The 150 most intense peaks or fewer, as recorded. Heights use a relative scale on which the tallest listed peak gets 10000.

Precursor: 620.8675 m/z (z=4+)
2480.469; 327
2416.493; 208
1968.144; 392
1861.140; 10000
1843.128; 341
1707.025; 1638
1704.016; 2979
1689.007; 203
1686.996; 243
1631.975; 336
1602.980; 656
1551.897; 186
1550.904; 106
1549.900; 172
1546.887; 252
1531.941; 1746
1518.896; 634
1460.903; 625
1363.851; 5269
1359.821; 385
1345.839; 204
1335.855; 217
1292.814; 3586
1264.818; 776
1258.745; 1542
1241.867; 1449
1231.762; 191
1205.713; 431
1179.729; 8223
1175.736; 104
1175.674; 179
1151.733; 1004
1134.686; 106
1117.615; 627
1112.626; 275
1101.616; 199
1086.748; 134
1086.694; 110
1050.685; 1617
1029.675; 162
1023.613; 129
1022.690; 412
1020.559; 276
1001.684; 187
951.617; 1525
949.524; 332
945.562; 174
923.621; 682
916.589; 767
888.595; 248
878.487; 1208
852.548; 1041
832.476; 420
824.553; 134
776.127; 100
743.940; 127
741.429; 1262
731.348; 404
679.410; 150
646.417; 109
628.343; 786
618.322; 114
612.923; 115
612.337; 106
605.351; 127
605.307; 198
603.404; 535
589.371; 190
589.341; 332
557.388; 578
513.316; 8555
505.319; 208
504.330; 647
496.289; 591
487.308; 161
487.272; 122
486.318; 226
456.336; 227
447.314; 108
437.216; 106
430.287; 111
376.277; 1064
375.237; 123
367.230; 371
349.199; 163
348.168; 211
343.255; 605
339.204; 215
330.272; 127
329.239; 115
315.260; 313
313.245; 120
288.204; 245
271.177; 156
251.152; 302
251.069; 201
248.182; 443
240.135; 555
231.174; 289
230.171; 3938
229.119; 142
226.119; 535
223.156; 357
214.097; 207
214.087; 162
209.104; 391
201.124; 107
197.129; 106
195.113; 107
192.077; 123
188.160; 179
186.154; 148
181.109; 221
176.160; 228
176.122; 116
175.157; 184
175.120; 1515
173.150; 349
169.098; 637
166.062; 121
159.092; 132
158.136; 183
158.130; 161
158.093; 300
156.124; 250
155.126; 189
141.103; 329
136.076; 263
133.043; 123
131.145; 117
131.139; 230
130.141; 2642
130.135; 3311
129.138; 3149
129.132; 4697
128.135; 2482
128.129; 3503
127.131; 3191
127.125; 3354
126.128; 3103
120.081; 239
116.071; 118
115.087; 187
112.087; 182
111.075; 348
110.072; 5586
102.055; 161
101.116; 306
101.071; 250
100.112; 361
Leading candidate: (tmt)-HQK(tmt)VVEIAPAAHLDPQLR
Certainty: 99%
Modified residues: a TMT 6/10/11-plex tag on the N-terminus and a TMT 6/10/11-plex tag on K3 | Chemical formula: C106[13C]8H188N30[15N]2O29 | Mass error: -0.8 ppm | Backbone bonds with an ion: 15 of 17 | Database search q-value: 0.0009 | Source protein: Pyruvate carboxylase, mitochondrial (PC, P11498) | Species: Homo sapiens | Precursor neutral mass: 2479.441 Da | Stretches of unproven order: Q2-K3, P15-Q16
Peaks accounted for: Imm-Q at 101.071, Imm-E at 102.055, Imm-H at 110.072, Imm-H iso1 at 111.075, Imm-R-NH3 at 112.087, reporter at 126.128, reporter at 127.125, reporter at 127.131, reporter at 128.129, reporter at 128.135, reporter at 129.132, reporter at 129.138, reporter at 130.135, reporter at 130.141, reporter at 131.139, reporter at 131.145, internal AP-CO at 141.103, y1-NH3+ at 158.093, internal AP at 169.098, y1+ at 175.120, y1+ iso1 at 176.122, internal AH-CO at 181.109, internal VE-CO at 201.124, internal AH at 209.104, internal HL-CO at 223.156, internal PQ at 226.119, internal VE at 229.119, whole tag at 230.171, whole tag iso1 at 231.174, internal APA at 240.135, internal HL at 251.152, y2-NH3+ at 271.177, y2+ at 288.204, internal PQL at 339.204, b1+ at 367.230, internal AHLD at 437.216, y4-NH3+ at 496.289, y4+ at 513.316, internal PAAHLD at 605.307, y5+ at 628.343, y6+ at 741.429, a3+ at 824.553, b3+ at 852.548, y7+ at 878.487, a4+ at 923.621, y8+ at 949.524, b4+ at 951.617, y9+ at 1020.559, a5+ at 1022.690, b5+ at 1050.685, y10+ at 1117.615, a6+ at 1151.733, b6+ at 1179.729, a7+ at 1264.818, b7+ at 1292.814, a8+ at 1335.855, b8-H2O+ at 1345.839, b8+ at 1363.851, b9+ at 1460.903, b10+ at 1531.941, b11+ at 1602.980, b14+ at 1968.144, parent+ at 2480.469

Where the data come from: The analysed material came from Homo sapiens. Protein cleavage by trypsin. The instrument was Q Exactive HF-X. Note that fragments of known charge are reported as if singly charged.